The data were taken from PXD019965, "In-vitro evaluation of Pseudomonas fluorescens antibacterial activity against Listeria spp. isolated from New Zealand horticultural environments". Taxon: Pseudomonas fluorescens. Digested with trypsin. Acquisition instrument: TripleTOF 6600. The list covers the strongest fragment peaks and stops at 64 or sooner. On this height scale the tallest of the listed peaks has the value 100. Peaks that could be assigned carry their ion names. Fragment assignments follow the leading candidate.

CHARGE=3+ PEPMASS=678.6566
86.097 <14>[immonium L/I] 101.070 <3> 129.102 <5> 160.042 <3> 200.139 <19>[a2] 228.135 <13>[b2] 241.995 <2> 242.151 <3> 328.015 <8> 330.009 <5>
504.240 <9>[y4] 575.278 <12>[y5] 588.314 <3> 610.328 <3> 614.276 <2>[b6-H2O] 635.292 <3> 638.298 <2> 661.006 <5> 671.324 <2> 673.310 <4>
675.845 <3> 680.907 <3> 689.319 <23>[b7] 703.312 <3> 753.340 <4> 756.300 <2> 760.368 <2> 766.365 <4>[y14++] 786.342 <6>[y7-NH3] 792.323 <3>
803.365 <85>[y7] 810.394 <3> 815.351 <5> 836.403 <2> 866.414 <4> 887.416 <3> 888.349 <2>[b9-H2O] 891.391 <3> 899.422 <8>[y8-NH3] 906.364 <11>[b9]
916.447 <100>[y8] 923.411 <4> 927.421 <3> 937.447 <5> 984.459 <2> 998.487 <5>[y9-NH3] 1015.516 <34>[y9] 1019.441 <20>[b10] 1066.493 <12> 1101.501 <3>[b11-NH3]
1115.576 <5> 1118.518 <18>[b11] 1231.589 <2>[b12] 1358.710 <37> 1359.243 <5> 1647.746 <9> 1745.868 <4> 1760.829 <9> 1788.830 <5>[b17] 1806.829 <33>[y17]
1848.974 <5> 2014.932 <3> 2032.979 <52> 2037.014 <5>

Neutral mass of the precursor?
M = (m/z − 1.00728) × 3 = 2032.948 Da.

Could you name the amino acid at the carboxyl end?
R (arginine).

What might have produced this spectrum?
  NITSSEGGC(cam)LVLNNAEEAR [0.99]

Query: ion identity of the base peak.
m/z 916.447 corresponds to y8, i.e. the last 8 residues (LNNAEEAR), charge 1+.

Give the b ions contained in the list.
b2, b7, b9, b10, b11, b12 and b17.

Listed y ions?
y4, y5, y7, y8, y9, y14 and y17.

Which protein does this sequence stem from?
ArnB protein (arnB, A0A0D0RVY6), residues 234 to 252 (other genes whose proteins hold it: 8).